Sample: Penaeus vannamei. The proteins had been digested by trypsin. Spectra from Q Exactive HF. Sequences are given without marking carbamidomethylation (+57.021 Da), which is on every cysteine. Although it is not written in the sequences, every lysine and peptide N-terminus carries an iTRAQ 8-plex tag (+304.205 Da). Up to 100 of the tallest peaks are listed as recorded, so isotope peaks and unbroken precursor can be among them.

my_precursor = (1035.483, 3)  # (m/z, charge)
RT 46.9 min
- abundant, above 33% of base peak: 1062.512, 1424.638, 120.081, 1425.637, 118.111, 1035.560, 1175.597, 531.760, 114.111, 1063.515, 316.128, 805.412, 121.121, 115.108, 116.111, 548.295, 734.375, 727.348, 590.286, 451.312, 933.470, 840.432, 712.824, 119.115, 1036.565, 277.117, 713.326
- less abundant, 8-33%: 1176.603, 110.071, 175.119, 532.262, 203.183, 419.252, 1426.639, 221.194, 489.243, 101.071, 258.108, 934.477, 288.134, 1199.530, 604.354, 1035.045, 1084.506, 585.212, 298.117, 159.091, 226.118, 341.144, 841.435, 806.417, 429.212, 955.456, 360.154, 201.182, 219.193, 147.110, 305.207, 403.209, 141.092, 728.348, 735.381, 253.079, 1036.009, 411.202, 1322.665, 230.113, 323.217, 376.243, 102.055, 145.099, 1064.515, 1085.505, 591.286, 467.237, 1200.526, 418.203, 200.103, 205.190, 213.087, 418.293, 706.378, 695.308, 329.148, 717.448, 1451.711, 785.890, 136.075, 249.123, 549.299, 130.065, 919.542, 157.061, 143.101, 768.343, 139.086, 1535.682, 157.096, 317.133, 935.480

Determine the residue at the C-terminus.
Arginine, symbol R.

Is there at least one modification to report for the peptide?
None.

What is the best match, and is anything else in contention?
* NEWAQEIFETQPQDEDIHTANER (confidence 99%)

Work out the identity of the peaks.
175.119: y1, 418.203: y3, 489.243: y4, 590.286: y5, 727.348: y6, 840.432: y7, 955.456: y8, 1084.506: y9, 1199.530: y10, 1424.638: y12, 712.824: y12^2, 419.252: b1, 548.295: b2, 734.375: b3, 805.412: b4, 933.470: b5, 1062.512: b6, 1175.597: b7, 1322.665: b8, 1451.711: b9, 1535.682: y13-NH3, 768.343: y13-NH3^2, 706.378: a3, 200.103: int(AQ), 226.118: int(QP), 230.113: int(TQ), 249.123: int(FE-CO), 258.108: int(QE), 277.117: int(FE), 288.134: int(EW-CO), 298.117: int(EW-H2O), 316.128: int(EW), 329.148: int(AQE), 341.144: int(PQD), 585.212: int(PQDED), 101.071: immonium Q, 102.055: immonium E, 110.071: immonium H, 159.091: immonium W, 114.111: reporter ion, 115.108: reporter ion, 116.111: reporter ion, 118.111: reporter ion, 119.115: reporter ion, 121.121: reporter ion, 317.133: int(EW)+i, 549.299: b2+i, 591.286: y5+i, 713.326: y12^2+i, 728.348: y6+i, 735.381: b3+i, 806.417: b4+i, 841.435: y7+i, 934.477: b5+i, 935.480: b5+2i, 1063.515: b6+i, 1064.515: b6+2i, 1085.505: y9+i, 1176.603: b7+i, 1200.526: y10+i, 1425.637: y12+i, 1426.639: y12+2i

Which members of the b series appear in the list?
b1, b2, b3, b4, b5, b6, b7, b8 and b9.

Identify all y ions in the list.
y1, y3, y4, y5, y6, y7, y8, y9, y10 and y12.